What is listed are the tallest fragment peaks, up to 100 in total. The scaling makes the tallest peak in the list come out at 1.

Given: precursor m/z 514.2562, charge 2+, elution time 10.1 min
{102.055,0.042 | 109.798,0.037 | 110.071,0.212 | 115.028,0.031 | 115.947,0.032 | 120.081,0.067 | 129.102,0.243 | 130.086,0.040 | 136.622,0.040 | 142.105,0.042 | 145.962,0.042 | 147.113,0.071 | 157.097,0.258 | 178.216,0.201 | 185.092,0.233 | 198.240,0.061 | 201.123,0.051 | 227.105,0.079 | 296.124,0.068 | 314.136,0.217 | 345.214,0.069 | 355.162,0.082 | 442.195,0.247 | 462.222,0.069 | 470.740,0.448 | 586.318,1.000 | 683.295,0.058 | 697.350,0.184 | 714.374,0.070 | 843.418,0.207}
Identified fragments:
147.11 → y1 +K
345.21 → y3 +PT
586.32 → y6 +PGS
714.37 → y7 +Q
843.42 → y8 +E
470.74 → y9²⁺ +P
185.09 → b2 +SP
314.14 → b3 +E
442.20 → b4 +Q
683.30 → b7 +PGS
129.10 → y1-H2O
130.09 → y1-NH3
697.35 → y7-NH3
462.22 → y9-NH3²⁺
296.12 → b3-H2O
157.10 → a2
227.11 → int PE
355.16 → int PEQ
102.06 → imm E
Best match: SPEQPGSPTK (prob. 0.99)
Modifications: none
Precursor error: -0.3 ppm
Bonds covered: 6 of 9
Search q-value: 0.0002
Precursor neutral mass: 1026.498 Da
Cleavage: one end was not made by the enzyme
Order not fixed by the main ion series: P5-S7, P8-T9

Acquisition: Setup: Orbitrap Fusion ETD, HCD. No biological sample was used; the peptides were synthesised.